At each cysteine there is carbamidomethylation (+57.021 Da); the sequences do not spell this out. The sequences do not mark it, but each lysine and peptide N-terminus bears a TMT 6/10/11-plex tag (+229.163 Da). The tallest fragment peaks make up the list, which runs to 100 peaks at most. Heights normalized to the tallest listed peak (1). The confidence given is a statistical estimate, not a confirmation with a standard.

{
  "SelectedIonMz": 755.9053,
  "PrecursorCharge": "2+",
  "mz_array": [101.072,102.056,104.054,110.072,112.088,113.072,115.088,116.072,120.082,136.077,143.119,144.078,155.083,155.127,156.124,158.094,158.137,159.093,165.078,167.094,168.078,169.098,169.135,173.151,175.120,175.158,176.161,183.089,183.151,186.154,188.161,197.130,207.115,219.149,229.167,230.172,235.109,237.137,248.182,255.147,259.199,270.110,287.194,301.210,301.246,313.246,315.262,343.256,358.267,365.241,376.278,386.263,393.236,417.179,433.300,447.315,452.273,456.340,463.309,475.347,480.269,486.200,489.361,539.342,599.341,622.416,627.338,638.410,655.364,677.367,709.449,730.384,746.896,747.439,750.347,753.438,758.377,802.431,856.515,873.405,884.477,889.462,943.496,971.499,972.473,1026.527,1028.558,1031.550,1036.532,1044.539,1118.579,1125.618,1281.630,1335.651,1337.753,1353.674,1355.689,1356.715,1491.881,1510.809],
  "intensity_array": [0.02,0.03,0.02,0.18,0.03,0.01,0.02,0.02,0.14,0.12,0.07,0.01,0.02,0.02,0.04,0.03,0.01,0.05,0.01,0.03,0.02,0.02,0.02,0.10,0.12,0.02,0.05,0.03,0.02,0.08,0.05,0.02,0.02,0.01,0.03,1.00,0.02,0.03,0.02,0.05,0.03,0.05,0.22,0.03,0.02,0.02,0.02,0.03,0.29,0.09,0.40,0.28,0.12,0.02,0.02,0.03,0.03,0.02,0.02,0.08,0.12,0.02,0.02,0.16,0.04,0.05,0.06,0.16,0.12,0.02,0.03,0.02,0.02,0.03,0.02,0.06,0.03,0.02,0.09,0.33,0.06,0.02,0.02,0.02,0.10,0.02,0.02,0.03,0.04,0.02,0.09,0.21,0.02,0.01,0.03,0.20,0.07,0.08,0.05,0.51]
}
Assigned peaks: 104.054 immonium M, 120.082 immonium F, 136.077 immonium Y, 230.172 tag ion, 358.267 y(1)-H2O, 365.241 a(1), 376.278 y(1), 393.236 b(1), 452.273 a(2), 480.269 b(2), 539.342 y(2), 599.341 a(3), 627.338 b(3), 638.410 y(3), 730.384 a(4), 746.896 parent-H2O²⁺, 753.438 y(4), 758.377 b(4), 873.405 b(5), 884.477 y(5), 972.473 b(6), 1031.550 y(6), 1118.579 y(7), 1510.809 parent
Match: YSFMDVYK (99%)
Modifications: only the fixed ones; Chemical formula: C66[13C]8H109N11[15N]2O18S; Calculated monoisotopic mass: 1509.7943 Da; Error: +1.1 ppm; Explained intensity: 54%; Cleavages seen: 7 of 7; Protein's organism: Cupriavidus necator; Neutral mass: 1509.796 Da; Residues whose order the peaks leave open: none

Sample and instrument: Sample from Cupriavidus necator H16. The sample: strain: H16; material: cells. The peptides result from digestion with trypsin. Instrument of acquisition: Q Exactive. Processing: isotope clusters collapsed and converted to charge 1; other peaks left as measured.